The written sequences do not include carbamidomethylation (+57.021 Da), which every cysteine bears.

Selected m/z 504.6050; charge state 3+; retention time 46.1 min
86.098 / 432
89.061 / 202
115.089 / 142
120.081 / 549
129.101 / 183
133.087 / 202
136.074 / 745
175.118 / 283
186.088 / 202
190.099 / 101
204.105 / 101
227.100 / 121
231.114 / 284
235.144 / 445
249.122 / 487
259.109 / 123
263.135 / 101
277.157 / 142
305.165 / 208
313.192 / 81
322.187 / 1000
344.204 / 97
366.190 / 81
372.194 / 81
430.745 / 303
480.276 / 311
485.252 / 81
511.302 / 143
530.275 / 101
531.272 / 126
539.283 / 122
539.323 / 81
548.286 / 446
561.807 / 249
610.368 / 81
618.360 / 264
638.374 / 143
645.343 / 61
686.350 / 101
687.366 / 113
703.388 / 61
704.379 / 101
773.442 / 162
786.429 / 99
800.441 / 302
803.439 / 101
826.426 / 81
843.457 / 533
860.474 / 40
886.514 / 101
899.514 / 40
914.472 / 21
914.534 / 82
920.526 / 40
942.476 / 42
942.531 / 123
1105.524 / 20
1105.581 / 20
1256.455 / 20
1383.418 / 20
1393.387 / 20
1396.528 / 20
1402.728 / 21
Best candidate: EFLYVGVRPEFR (firm, 99%)
Mods: none; Formula: C72H106N18O18; Calculated mass: 1510.7932 Da; Explained intensity: 69%; Backbone bonds with an ion: 10 of 11; Order not fixed by the main ion series: E1-F2
Fragment ions: 86.098 immonium L/I | 120.081 immonium F | 136.074 immonium Y | 175.118 y(1) | 227.100 int PE | 235.144 int YV-28 | 249.122 a(2) | 259.109 b(2)-18 | 263.135 int YV | 277.157 int LY | 305.165 y(2)-17 | 322.187 y(2) | 372.194 b(3)-18 | 430.745 y(7)(2+) | 480.276 y(8)(2+) | 530.275 y(4)-18 | 531.272 b(9)(2+) | 548.286 y(4) | 561.807 y(9)(2+) | 618.360 y(10)(2+) | 686.350 y(5)-18 | 687.366 y(5)-17 | 704.379 y(5) | 786.429 y(6)-17 | 803.439 y(6) | 843.457 y(7)-17 | 860.474 y(7) | 942.531 y(8)-17 | 1105.581 y(9)-17

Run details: Digestion was done with trypsin.